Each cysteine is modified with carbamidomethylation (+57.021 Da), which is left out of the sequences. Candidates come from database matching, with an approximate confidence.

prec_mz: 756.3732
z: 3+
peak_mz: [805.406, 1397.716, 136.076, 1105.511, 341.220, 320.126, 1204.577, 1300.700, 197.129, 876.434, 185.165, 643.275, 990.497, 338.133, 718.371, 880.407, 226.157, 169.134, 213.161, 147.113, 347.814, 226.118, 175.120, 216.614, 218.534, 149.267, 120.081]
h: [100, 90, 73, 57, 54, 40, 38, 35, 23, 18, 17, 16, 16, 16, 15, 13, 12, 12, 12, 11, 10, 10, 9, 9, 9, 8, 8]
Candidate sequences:
1. SSYLSVETPVVDNASDELVSR, 90%
Chemical formula: C96H155N25O38 | Matched intensity: 61% | Bond coverage: 8 of 20 | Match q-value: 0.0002 | Precursor neutral mass: 2266.098 Da
Annotation: 136.076 -> imm(Y); 169.134 -> int PV-CO; 175.120 -> y1; 185.165 -> int LV-CO; 197.129 -> int PV; 213.161 -> int LV; 320.126 -> b3-H2O; 338.133 -> b3; 718.371 -> y6; 805.406 -> y7; 876.434 -> y8; 990.497 -> y9; 1105.511 -> y10; 1204.577 -> y11

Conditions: The study's record names Spodoptera frugiperda and Trichoplusia ni. The peptides result from digestion with trypsin. Peaks come from MaxQuant's processed lists, in which most multiply charged fragments are given as 1+.